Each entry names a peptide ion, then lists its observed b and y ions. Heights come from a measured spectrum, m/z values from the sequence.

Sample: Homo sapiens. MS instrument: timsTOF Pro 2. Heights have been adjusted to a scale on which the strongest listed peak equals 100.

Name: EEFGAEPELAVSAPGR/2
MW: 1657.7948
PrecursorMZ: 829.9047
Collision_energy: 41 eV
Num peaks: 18
259.092 27 b2
400.230 81 y4
406.161 49 b3
487.262 70 y5
534.219 32 b5
586.331 85 y6
657.368 100 y7
663.262 64 b6
760.315 47 b7
770.452 91 y8
899.495 68 y9
996.547 50 y10
1002.441 69 b9
1125.590 70 y11
1172.547 36 b11
1196.627 63 y12
1253.648 35 y13
1259.579 45 b12

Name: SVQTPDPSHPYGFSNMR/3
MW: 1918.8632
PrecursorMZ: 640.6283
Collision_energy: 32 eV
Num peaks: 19
315.166 57 b3
416.214 77 b4
486.224 56 y8++
507.234 49 y4
554.753 59 y9++
598.269 49 y10++
646.796 46 y11++
654.303 31 y5
704.309 49 y12++
711.324 36 y6
750.841 6 b14++
752.836 62 y13++
803.359 100 y14++
867.389 59 y15++
874.388 36 y7
971.440 72 y8
1108.499 28 y9
1292.584 44 y11
1504.664 22 y13

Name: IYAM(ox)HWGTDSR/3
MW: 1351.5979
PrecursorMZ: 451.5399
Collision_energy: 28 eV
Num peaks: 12
262.151 69 y2
429.696 100 y7++
478.226 23 y4
503.214 26 y8++
535.247 41 y5
538.733 59 y9++
589.750 34 b10++
620.264 41 y10++
632.286 43 b5
721.326 26 y6
858.385 35 y7
1005.421 44 y8

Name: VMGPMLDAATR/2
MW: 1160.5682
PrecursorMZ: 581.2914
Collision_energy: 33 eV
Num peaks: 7
418.241 86 y4
533.268 47 y5
629.315 74 b6
777.392 47 y7
874.445 71 y8
931.467 100 y9
1062.507 54 y10

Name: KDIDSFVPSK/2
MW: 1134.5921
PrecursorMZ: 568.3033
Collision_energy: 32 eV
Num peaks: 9
331.198 73 y3
472.240 100 b4
664.366 80 y6
706.341 39 b6
779.393 36 y7
805.409 40 b7
892.477 31 y8
902.462 64 b8
1007.504 60 y9

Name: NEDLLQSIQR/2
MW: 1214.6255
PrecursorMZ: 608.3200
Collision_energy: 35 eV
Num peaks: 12
244.093 93 b2
303.178 76 y2
359.120 100 b3
416.262 58 y3
472.204 29 b4
503.294 79 y4
631.352 93 y5
744.436 71 y6
857.520 56 y7
972.547 82 y8
1041.521 9 b9
1101.590 9 y9

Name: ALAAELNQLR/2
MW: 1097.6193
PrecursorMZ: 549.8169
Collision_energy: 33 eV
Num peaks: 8
456.245 56 b5
530.305 73 y4
643.389 42 y5
772.431 63 y6
811.431 68 b8
843.468 77 y7
914.505 100 y8
1027.589 33 y9